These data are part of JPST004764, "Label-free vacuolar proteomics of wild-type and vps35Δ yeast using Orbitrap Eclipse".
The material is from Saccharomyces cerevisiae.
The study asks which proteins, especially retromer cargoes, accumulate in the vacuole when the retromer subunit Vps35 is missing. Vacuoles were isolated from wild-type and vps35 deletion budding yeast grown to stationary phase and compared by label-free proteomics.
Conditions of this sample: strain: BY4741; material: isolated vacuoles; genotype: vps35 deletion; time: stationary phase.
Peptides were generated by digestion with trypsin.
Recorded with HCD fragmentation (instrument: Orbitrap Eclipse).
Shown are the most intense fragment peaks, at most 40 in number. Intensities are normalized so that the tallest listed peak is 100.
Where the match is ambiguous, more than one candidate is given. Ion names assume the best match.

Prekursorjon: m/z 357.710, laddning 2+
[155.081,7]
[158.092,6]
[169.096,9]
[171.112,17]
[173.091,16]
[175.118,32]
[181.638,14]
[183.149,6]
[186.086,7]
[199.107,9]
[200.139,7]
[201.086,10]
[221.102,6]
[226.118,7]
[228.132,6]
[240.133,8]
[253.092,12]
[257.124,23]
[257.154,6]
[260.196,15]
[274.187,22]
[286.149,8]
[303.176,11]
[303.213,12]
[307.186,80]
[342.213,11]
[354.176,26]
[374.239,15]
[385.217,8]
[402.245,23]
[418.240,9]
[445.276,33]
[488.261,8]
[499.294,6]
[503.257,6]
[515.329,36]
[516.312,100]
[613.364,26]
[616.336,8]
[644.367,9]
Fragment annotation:
| m/z | ion |
|---|---|
| 260.196 | y2 +LK |
| 374.239 | y3 +N |
| 445.276 | y4 +A |
| 516.312 | y5 +A |
| 613.364 | y6 +P |
| 307.186 | y6++ |
| 199.107 | b2 +TP |
| 171.112 | a2 |
| 158.092 | internal AN-CO |
| 169.096 | internal PA |
| 186.086 | internal AN |
| 200.139 | internal NL-CO |
| 228.132 | internal NL |
| 240.133 | internal PAA |
| 257.124 | internal AAN |
| 354.176 | internal PAAN |
Suggested sequence: TPAANLK - very strong
Mods: none
Monoisotopic mass: 713.4072 Da
Share of listed intensity explained: 57%
Protein match: eIF-2-alpha kinase activator GCN1 (GCN1, P33892)
Taxon: Saccharomyces cerevisiae